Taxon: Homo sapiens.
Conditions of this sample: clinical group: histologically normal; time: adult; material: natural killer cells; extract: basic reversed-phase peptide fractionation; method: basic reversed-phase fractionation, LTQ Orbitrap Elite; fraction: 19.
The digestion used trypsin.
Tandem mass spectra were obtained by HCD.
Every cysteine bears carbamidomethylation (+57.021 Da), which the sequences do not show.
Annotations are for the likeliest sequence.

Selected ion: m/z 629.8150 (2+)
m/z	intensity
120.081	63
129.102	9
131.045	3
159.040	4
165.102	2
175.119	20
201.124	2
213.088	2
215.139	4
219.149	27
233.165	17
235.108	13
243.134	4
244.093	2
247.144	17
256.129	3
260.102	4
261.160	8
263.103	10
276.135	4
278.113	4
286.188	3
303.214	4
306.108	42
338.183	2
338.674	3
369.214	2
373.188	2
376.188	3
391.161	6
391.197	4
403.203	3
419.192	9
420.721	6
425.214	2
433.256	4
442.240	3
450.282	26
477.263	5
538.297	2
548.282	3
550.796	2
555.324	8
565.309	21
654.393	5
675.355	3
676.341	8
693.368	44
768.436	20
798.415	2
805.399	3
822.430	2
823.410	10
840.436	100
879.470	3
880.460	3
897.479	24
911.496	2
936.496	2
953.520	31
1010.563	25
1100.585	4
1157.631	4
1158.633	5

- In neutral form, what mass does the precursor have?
  Computed: 1257.615 Da. Method: (m/z − 1.00728) × 2.

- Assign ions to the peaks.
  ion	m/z
y_1	175.119
y_2	303.214
y_3	450.282
y_4	565.309
y_5	693.368
y_6	840.436
y_6++	420.721
y_7	953.520
y_7++	477.263
y_8	1100.585
y_8++	550.796
b_1	159.040
b_2	306.108
b_3	419.192
y_2-NH3	286.188
y_3-NH3	433.256
y_4-NH3	548.282
y_5-H2O	675.355
y_5-NH3	676.341
y_5-H2O++	338.183
y_5-NH3++	338.674
y_6-H2O	822.430
y_6-NH3	823.410
y_7-NH3	936.496
a_1	131.045
a_2	278.113
a_3	391.197
internal-FL-CO	233.165
internal-DF-CO	235.108
internal-QD	244.093
internal-FL	261.160
internal-DF	263.103
internal-FQ	276.135
internal-FQD	391.161
imm(F)	120.081

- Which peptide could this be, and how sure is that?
  [+43.0058]-DFLFQDFKR
How sure: secure

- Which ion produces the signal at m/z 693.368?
  The peak at m/z 693.368 is assigned to y_5, which represents the last 5 residues (QDFKR), charge 1+.

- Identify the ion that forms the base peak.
  m/z 840.436 is assigned as y_6, that is, the last 6 residues (FQDFKR), charge 1+.

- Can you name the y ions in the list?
  y1, y2, y3, y4, y5, y6, y7 and y8.

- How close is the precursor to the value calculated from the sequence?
  Theory gives m/z 629.8144; the error is then +1.0 ppm.